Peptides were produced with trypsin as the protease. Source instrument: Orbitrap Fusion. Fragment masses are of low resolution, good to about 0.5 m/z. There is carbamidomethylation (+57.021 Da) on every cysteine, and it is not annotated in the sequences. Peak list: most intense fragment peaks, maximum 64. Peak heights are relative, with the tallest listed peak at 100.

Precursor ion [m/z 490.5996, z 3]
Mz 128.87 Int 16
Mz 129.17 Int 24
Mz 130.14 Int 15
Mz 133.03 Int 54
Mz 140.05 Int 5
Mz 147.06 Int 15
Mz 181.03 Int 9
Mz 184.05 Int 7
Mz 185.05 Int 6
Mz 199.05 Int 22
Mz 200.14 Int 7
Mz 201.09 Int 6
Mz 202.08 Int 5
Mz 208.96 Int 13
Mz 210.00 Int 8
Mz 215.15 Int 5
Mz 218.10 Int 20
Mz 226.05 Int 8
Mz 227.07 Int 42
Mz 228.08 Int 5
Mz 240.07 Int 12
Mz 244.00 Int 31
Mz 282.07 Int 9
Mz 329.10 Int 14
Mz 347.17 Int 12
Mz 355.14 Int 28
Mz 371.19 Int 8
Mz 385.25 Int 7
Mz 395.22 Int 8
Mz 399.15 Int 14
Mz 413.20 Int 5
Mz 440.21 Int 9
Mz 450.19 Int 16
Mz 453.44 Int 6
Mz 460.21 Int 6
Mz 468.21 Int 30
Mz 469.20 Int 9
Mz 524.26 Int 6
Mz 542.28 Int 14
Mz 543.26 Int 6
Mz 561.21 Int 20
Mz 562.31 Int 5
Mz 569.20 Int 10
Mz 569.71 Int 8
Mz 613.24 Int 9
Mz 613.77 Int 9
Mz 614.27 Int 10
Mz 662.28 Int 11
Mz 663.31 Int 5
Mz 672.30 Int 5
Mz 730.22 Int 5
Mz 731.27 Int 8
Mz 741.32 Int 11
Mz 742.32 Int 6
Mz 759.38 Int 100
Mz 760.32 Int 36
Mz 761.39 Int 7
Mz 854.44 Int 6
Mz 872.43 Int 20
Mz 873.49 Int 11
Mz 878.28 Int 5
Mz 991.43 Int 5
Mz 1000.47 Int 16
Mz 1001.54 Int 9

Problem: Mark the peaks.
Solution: 147.06 y1, 218.10 y2, 226.05 b2-H2O, 227.07 b2-NH3, 244.00 b2, 329.10 y3-H2O, 347.17 y3, 460.21 y4, 561.21 y5, 614.27 y11²⁺, 662.28 y6 or b12²⁺, 741.32 y7-H2O, 759.38 y7, 760.32 y7 13C, 854.44 y8-H2O, 872.43 y8, 873.49 y8 13C, 1000.47 y9, 1001.54 y9 13C

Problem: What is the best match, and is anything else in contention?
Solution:
1) DQPEKLPTTIEAK: 99%

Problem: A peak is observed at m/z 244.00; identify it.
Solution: Ion b2 is the peak at m/z 244.00: the first 2 residues (DQ), charge 1+.

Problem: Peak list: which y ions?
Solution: y1, y2, y3, y4, y5, y7, y8, y9 and y11.